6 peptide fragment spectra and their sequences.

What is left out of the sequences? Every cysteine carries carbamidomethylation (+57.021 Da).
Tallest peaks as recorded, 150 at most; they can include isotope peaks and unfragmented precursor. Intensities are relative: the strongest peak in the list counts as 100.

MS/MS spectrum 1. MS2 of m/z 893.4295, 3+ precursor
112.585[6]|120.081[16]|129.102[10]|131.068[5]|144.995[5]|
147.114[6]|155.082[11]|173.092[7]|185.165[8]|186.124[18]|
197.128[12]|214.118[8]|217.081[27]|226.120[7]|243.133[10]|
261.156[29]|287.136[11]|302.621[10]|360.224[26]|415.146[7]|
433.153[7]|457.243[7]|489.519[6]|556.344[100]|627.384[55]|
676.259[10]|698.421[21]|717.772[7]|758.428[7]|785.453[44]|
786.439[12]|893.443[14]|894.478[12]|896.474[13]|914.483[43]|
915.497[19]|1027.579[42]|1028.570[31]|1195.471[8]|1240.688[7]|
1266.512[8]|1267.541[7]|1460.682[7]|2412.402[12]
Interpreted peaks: 147.114 y1 +K | 261.156 y3 +GG | 360.224 y4 +V | 556.344 y6 +PV | 627.384 y7 +A | 698.421 y8 +A | 785.453 y9 +S | 1027.579 y11 +LE | 1240.688 y13 +NV | 217.081 b2 +TD | 433.153 b4 +SE | 1195.471 b12 | 1266.512 b13 +A | 129.102 y1-18 | 186.124 y2-18 | 896.474 y10-18 | 415.146 b4-18 | 676.259 b7-18 | 155.082 int. AT-18 | 173.092 int. AT | 197.128 int. PV | 214.118 int. NV | 243.133 int. LE | 287.136 int. TAN | 120.081 imm(F)
Likeliest peptide: TDSEGGFESDAVATANVLESAAPVVGGK (confidence 99%)
Modified residues: none
Protein: 23 kDa subunit of oxygen evolving system of photosystem II (LOC100827919, I1H3Y8)
Taxon: Brachypodium distachyon

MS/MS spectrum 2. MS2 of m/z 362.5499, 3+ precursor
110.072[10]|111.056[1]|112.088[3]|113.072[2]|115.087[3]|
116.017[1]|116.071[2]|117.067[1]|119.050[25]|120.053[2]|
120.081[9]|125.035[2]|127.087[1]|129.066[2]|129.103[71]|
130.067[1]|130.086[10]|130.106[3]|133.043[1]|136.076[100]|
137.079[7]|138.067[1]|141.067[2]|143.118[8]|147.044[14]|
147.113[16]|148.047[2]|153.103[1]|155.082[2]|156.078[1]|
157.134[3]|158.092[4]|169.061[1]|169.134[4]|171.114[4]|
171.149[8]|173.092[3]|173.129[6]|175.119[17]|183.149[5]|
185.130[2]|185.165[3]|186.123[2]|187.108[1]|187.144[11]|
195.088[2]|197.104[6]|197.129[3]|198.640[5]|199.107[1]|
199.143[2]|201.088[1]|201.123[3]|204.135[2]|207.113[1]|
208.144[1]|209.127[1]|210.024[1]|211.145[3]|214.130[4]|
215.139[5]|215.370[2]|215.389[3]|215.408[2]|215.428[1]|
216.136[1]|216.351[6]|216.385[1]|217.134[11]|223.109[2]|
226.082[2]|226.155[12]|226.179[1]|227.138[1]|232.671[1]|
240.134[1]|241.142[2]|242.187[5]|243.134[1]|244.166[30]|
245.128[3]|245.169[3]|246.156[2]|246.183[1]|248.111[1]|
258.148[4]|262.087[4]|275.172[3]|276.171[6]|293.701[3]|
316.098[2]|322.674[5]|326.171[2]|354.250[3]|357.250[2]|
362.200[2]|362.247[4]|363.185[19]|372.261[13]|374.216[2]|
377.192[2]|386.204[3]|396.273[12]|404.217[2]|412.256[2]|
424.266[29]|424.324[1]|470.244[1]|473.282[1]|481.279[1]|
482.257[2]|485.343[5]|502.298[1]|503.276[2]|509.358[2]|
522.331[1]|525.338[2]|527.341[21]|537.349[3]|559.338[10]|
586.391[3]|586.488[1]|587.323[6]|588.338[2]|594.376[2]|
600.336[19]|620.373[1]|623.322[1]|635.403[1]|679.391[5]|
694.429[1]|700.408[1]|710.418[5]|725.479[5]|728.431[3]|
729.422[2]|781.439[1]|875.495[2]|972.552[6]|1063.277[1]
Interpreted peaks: 147.113 y1 +K | 275.172 y2 +Q | 404.217 y3 +E | 600.336 y5 +PV | 728.431 y6 +K | 875.495 y7 +F | 972.552 y8 +P | 211.145 b2 +IP | 129.103 y1-18 | 130.086 y1-17 | 258.148 y2-17 | 386.204 y3-18 | 710.418 y6-18 | 183.149 a2 | 120.081 imm(F) | 130.106 y1-18+i
Likeliest peptide: IPFKPVEQK (confidence 90%)
Modified residues: none
Protein: SUF system FeS cluster assembly SufBD core domain-containing protein (LOC100825497, I1HBL2)
Taxon: Brachypodium distachyon

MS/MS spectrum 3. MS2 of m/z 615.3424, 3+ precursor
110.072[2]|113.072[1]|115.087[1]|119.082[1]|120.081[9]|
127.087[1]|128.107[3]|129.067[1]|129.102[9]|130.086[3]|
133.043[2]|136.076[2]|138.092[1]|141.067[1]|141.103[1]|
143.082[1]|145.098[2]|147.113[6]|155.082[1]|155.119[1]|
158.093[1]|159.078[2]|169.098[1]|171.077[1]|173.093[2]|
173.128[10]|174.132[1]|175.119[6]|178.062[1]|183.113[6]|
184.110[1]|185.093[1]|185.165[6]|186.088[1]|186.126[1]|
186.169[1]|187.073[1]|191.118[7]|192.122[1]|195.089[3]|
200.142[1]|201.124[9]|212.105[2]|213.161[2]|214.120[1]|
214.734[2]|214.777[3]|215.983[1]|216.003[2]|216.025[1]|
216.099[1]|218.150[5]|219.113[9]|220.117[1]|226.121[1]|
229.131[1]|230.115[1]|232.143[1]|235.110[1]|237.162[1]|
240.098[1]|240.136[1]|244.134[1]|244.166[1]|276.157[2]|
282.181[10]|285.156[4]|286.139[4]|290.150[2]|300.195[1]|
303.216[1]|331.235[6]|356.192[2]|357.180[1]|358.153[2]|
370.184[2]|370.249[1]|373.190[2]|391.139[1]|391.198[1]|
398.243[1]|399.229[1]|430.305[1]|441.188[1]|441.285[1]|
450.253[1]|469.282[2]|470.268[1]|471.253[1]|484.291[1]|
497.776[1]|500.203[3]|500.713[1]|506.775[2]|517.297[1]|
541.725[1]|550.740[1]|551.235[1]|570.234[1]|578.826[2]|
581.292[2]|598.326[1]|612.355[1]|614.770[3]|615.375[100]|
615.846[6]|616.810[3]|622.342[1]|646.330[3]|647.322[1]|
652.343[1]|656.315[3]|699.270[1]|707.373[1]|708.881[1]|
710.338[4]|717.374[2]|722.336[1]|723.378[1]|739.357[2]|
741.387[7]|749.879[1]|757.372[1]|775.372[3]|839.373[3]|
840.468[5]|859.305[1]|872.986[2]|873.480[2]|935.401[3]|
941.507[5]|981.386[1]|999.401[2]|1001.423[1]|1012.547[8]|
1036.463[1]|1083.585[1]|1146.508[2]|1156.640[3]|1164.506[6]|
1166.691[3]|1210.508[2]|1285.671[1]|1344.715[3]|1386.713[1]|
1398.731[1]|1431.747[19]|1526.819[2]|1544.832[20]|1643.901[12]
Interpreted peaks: 147.113 y1 +K | 276.157 y2 +E | 1156.640 y10 | 578.826 y10^2 | 622.342 y11^2 +S | 1344.715 y12 +T | 1431.747 y13 +S | 1544.832 y14 +I | 1643.901 y15 +V | 872.986 y16^2 +T | 201.124 b2 +VT | 300.195 b3 +V | 129.102 y1-18 | 130.086 y1-17 | 707.373 y13-18^2 | 1526.819 y14-18 | 183.113 b2-18 | 282.181 b3-18 | 840.468 b16-18^2 | 173.128 a2 | 286.139 int. TSP | 174.132 a2+i | 873.480 y16^2+i
Likeliest peptide: VTVISTSPGKREEAIEK (confidence 99%)
Modified residues: none
Protein: cinnamyl-alcohol dehydrogenase (LOC100828033, I1IPY8)
Taxon: Brachypodium distachyon

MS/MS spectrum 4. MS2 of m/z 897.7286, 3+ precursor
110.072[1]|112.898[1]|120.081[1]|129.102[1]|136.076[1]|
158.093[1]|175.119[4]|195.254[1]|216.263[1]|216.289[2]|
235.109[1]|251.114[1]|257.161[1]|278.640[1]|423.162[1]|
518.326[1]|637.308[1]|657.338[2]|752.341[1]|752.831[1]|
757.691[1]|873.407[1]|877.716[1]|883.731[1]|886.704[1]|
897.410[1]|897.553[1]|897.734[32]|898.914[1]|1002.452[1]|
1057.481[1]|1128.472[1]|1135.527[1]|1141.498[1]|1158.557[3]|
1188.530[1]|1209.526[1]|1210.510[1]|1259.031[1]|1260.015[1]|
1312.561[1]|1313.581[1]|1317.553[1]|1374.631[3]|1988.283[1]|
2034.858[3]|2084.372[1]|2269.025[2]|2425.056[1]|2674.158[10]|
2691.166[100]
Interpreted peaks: 175.119 y1 +R | 657.338 y5 | 873.407 y7 +SE | 1002.452 y8 +E | 1158.557 y9 +R | 1374.631 y11 +SE | 752.341 y12^2 +E | 2269.025 y18 | 251.114 b2 +[Acetyl]-AH | 423.162 b4 +GD | 1317.553 b11 | 2034.858 b17 | 1259.031 b21^2 | 158.093 y1-17 | 257.161 y2-17 | 897.734 prec^3 | 2691.166 prec | 110.072 imm(H) | 120.081 imm(F) | 136.076 imm(Y)
Likeliest peptide: [Acetyl]-AHGDRMTTFEESERESEYGYVR (confidence 90%)
Modified residues: acetylation on the N-terminus
Protein: V-type proton ATPase catalytic subunit A (LOC100842214, I1GVU2)
Taxon: Brachypodium distachyon

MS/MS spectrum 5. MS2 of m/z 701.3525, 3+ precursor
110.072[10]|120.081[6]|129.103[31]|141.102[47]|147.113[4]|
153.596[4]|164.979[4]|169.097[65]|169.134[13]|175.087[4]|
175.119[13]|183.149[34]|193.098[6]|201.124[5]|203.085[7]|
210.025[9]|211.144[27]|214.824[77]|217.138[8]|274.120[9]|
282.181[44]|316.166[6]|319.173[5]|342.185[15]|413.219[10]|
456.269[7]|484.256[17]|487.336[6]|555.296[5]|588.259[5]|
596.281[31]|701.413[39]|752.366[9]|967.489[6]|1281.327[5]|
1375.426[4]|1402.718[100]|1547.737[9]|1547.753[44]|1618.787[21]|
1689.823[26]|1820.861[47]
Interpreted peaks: 147.113 y1 +K | 487.336 y4 +ALR | 1547.753 y12 | 1618.787 y13 +A | 1689.823 y14 +A | 1820.861 y15 +M | 967.489 y16^2 +L | 169.097 b2 +AP | 282.181 b3 +L | 413.219 b4 +M | 484.256 b5 +A | 555.296 b6 +A | 129.103 y1-18 | 141.102 a2 | 183.149 int. PL-28 | 203.085 int. MA | 211.144 int. PL | 274.120 int. MAA | 342.185 int. PLM
Likeliest peptide: APLMAAPDWEEKEM[Oxidation]ALRK (confidence 90%)
Modified residues: oxidation on M14
Protein: Uncharacterized protein (LOC100827723, I1IQE0)
Taxon: Brachypodium distachyon

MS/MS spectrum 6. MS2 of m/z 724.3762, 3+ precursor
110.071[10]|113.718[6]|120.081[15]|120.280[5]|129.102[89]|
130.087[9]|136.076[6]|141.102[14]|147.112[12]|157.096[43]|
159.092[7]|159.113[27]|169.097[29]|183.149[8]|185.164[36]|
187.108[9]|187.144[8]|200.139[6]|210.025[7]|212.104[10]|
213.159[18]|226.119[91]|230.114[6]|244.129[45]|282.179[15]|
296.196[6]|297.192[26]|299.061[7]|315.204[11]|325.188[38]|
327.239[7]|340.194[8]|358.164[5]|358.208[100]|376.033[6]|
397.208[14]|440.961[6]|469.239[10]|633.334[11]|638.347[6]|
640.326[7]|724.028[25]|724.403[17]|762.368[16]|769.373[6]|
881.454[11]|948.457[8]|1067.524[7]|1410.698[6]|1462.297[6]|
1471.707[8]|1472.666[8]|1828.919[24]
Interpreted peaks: 147.112 y1 +K | 358.208 y3 +PN | 633.334 y5 +FQ | 948.457 y7 +WE | 1828.919 y15 | 157.096 b2 +GV | 244.129 b3 +S | 130.087 y1-17 | 469.239 y4-17 | 226.119 b3-18 | 325.188 b4-18 | 129.102 a2 | 141.102 int. PA-28 | 159.113 int. VS-28 | 169.097 int. PA | 187.108 int. VS | 212.104 int. PN | 282.179 int. PAL | 397.208 int. PALD | 640.326 int. PALDKD | 120.081 imm(F) | 159.092 imm(W)
Likeliest peptide: GVSVPALDKDQLWEFQPNK (confidence 90%)
Modified residues: none
Protein: V-type proton ATPase catalytic subunit A (LOC100842214, I1GVU2)
Taxon: Brachypodium distachyon

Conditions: Origin (species): Brachypodium distachyon. The study looks for proteins that interact with the Brachypodium distachyon Regulator of Stress and Flowering protein (BdRFS) in healthy leaf tissue. An N-terminally His-SUMO-tagged BdRFS, truncated by its first 45 residues to make it soluble, was used as bait for co-immunoprecipitation, and the eluted proteins were identified by LC-MS/MS. The digest was prepared with trypsin. These spectra were measured on Q Exactive HF. Where isotope peaks gave a fragment's charge, it was converted to its singly charged m/z.